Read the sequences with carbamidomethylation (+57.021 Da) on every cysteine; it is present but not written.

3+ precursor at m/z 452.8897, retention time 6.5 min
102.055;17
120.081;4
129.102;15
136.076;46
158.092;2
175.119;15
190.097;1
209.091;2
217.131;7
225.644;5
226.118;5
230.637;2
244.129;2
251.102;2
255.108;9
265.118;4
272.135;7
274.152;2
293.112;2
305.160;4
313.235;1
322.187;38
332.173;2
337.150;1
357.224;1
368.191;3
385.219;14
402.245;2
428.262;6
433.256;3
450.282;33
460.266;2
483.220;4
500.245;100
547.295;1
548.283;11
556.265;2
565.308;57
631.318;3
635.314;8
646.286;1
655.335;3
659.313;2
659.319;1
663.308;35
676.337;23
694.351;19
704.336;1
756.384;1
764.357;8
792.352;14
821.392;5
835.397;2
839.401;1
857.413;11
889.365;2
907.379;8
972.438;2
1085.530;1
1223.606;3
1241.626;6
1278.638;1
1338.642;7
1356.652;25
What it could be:
#1 DRLDYEDKFR | secure
Modified residues: none
Matched intensity: 89%
Bond coverage: 9 of 9
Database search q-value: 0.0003
Identified fragments: 102.055 [E immonium] | 120.081 [F immonium] | 136.076 [Y immonium] | 158.092 [y1-NH3] | 175.119 [y1] | 217.131 [y3-NH3++] | 225.644 [y3++] | 244.129 [internal DK] | 255.108 [b2-NH3] | 265.118 [internal YE-CO] | 272.135 [b2] | 274.152 [y4-H2O++] | 293.112 [internal YE] | 305.160 [y2-NH3] | 322.187 [y2] | 357.224 [a3] | 368.191 [b3-NH3] | 385.219 [b3] | 433.256 [y3-NH3] | 450.282 [y3] | 483.220 [b4-NH3] | 500.245 [b4] | 547.295 [y4-H2O] | 548.283 [y4-NH3] | 565.308 [y4] | 635.314 [a5] | 646.286 [b5-NH3] | 663.308 [b5] | 676.337 [y5-H2O] | 694.351 [y5] | 764.357 [a6] | 792.352 [b6] | 839.401 [y6-H2O] | 857.413 [y6] | 889.365 [b7-H2O] | 907.379 [b7] | 972.438 [y7] | 1085.530 [y8] | 1223.606 [y9-H2O] | 1241.626 [y9] | 1356.652 [p]

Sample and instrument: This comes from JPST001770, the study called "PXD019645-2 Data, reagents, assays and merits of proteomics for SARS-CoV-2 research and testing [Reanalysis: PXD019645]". Cell line proteomes, deep-scale with peptide fractionation; LC-MS/MS on an Orbitrap Fusion Lumos; reanalysed with MaxQuant. For digestion, trypsin was used. Spectra from Orbitrap Fusion Lumos.